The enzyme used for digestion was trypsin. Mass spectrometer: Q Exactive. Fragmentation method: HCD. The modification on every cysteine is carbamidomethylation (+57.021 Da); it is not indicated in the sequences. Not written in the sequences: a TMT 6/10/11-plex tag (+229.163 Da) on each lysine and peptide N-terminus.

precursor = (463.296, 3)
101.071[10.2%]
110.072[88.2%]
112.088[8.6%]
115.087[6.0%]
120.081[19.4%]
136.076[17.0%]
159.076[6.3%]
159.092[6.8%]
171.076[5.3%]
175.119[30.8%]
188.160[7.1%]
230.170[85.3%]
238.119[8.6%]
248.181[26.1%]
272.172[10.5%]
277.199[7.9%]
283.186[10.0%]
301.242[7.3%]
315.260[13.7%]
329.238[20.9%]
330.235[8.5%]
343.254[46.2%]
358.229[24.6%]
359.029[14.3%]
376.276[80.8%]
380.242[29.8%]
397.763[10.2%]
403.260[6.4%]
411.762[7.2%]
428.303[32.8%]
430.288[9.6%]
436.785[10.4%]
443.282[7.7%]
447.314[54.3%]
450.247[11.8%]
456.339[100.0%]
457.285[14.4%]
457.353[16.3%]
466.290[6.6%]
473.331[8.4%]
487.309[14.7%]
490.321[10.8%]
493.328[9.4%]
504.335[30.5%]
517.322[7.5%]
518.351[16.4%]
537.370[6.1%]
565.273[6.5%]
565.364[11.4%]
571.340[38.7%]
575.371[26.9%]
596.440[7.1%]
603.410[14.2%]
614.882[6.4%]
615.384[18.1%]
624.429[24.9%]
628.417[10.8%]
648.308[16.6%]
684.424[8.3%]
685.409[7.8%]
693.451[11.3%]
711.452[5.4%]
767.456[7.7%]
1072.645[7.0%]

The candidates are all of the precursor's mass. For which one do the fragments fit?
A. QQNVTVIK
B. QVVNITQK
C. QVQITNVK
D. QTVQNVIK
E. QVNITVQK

Answer: E

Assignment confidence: high
Fragment ions: 230.170 [whole tag] | 376.276 [y1] | 571.340 [b3] | 504.335 [y2] | 358.229 [b1] | 487.309 [y2-17] | 101.071 [Imm-Q] | 330.235 [a1] | 684.424 [b4] | 767.456 [b5-18] | 466.290 [y6^2]